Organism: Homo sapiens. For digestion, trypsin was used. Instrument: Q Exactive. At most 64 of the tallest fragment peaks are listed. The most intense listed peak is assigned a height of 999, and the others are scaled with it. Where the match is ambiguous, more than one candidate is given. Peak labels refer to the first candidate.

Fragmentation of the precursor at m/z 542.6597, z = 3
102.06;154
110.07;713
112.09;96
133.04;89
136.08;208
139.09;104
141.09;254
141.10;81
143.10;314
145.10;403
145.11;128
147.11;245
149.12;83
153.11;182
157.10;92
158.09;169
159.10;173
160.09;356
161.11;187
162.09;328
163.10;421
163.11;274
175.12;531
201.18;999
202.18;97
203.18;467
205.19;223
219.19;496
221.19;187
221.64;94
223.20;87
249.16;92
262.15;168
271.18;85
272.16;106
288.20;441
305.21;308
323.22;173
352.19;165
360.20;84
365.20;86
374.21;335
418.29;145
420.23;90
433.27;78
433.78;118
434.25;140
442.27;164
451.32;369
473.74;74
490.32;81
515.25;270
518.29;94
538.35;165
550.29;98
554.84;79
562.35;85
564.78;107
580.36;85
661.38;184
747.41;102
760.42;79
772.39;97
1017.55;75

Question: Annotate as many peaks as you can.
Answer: E immonium = 102.06, R-NH3 immonium = 112.09, y1-NH3 = 158.09, y1 = 175.12, y2-NH3 = 271.18, y2 = 288.20, tag ion = 305.21, b2 2+ = 433.78, b1 = 434.25, b3 2+ = 490.32, y4 = 518.29, b4 2+ = 554.84, b6-NH3 2+ = 661.38, y6 = 760.42

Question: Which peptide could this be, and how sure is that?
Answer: (+304.21)-EK(+304.21)IETELR (prob. 98%)

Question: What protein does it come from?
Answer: 14-3-3 protein zeta/delta (YWHAZ, P63104), residues 84 to 91.

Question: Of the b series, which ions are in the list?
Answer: b1, b2, b3 and b4.

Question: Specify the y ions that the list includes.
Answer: y1, y2, y4 and y6.

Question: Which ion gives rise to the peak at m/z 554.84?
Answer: The peak at m/z 554.84 belongs to b4 2+, i.e. the first 4 residues (EKIE), charge 2+.